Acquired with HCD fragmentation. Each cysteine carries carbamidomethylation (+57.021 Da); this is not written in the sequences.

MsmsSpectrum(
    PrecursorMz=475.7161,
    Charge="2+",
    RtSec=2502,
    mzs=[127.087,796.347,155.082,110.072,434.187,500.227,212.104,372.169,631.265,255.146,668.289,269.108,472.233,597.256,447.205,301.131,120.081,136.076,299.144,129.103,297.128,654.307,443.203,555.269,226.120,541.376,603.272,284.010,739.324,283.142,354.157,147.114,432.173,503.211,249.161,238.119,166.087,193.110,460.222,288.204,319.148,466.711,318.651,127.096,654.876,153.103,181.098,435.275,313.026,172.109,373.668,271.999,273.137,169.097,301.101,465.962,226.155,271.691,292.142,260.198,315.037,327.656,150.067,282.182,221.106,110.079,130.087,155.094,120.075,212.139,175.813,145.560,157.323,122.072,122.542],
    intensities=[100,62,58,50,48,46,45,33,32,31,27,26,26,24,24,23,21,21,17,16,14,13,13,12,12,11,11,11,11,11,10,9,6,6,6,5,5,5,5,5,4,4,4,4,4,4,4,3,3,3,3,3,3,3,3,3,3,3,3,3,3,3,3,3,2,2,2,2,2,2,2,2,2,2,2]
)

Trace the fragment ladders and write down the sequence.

The neutral mass is 949.418 Da for the 2+ precursor at m/z 475.7161.

The y-ion series, read from the C-terminus, with a start of 19.018 (water plus a proton):
y1 166.087: +147.069 = F
y2 297.128: +131.041 = M
y3 434.187: +137.059 = H
y4 597.256: +163.069 = Y
y5 668.289: +71.033 = A
y6 739.324: +71.035 = A
y7 796.347: +57.023 = G
Remaining mass between the last y ion and MH+: 154.08 = a gap consistent with G + P

b ladder from the N-terminus, baseline proton = 1.007:
b2 155.082: +154.075 = a gap consistent with G + P
b3 212.104: +57.022 = G
b4 283.142: +71.038 = A
b(n) 654.307: +371.165 = a stretch that the mass alone does not identify
From the end of the b ladder to the whole peptide (MH+, less water): 278.11 = a gap consistent with D + Y, or F + M

Sequence with mass gaps: (154.075 Da)GAAYHMF.

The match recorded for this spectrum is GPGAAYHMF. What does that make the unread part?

Gap 154.075 -> GP (154.074)
The whole peptide comes to 949.412 Da, against 949.418 measured.

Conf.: confident, 99%
Annotation:
imm. H: 110.072
imm. F: 120.081
a2+: 127.087
imm. Y: 136.076
b2+: 155.082
y1+: 166.087
b3+: 212.104
int. PGA: 226.120
a4+: 255.146
int. HM: 269.108
int. YH-CO: 273.137
b4+: 283.142
y2+: 297.128
int. YH: 301.131
b7-H2O++: 318.651
b7++: 327.656
int. AYH: 372.169
int. YHM: 432.173
y3+: 434.187
int. AAYH: 443.203
y8++: 447.205
int. PGAAY: 460.222
precursor-H2O++: 466.711
int. AYHM: 503.211
y4+: 597.256
b7+: 654.307
y5+: 668.289
y6+: 739.324
y7+: 796.347